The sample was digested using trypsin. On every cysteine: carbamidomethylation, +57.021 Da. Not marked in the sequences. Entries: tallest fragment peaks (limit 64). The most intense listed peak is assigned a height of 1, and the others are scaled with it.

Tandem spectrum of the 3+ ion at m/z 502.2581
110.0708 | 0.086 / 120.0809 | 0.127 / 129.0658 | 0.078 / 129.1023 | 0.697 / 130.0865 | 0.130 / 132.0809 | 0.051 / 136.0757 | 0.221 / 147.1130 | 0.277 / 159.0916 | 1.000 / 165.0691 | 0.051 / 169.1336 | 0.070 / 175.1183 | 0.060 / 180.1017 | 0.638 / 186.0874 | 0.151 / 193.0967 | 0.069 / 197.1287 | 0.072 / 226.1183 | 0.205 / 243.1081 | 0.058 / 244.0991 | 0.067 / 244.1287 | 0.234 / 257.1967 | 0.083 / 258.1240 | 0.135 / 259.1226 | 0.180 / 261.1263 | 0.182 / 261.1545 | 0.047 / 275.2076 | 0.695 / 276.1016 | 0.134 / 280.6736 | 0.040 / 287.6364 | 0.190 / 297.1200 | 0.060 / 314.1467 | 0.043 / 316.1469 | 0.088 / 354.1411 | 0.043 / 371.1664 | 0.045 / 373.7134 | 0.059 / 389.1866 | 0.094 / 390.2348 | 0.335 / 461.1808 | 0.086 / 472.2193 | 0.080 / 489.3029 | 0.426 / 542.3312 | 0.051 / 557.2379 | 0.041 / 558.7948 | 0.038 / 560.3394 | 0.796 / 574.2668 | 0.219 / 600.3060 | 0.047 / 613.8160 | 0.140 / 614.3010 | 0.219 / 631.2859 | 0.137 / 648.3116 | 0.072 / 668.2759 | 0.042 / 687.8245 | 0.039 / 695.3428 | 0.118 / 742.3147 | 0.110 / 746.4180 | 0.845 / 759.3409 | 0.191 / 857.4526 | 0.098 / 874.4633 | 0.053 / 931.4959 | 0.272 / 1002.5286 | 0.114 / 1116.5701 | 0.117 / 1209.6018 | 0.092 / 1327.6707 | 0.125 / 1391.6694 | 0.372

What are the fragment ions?
147.1130 y1 +K
275.2076 y2 +K
390.2348 y3 +D
489.3029 y4 +V
560.3394 y5 +A
280.6736 y5^2
746.4180 y6 +W
373.7134 y6^2
931.4959 y8 +GQ
1002.5286 y9 +A
1116.5701 y10 +N
558.7948 y10^2
1391.6694 y12 +M[Oxidation]Q
261.1263 b2 +IM[Oxidation]
389.1866 b3 +Q
574.2668 b5 +NA
631.2859 b6 +G
759.3409 b7 +Q
129.1023 y1-H2O
130.0865 y1-NH3
257.1967 y2-H2O
542.3312 y5-H2O
857.4526 y7-NH3
613.8160 y11-H2O^2
1327.6707 y12-CH4SO
687.8245 y12-NH3^2
197.1287 b2-CH4SO
557.2379 b5-NH3
695.3428 b7-CH4SO
742.3147 b7-NH3
129.0658 int AG
186.0874 int NA
243.1081 int QN
244.1287 int DK
258.1240 int WA
276.1016 int M[Oxidation]Q
314.1467 int QNA
371.1664 int QNAG
461.1808 int M[Oxidation]QNA
472.2193 int WAVD
159.0916 immonium W

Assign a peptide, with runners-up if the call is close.
IM[Oxidation]QNAGQWAVDKK
P(correct): 99%

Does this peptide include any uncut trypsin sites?
The count is 1, after K12.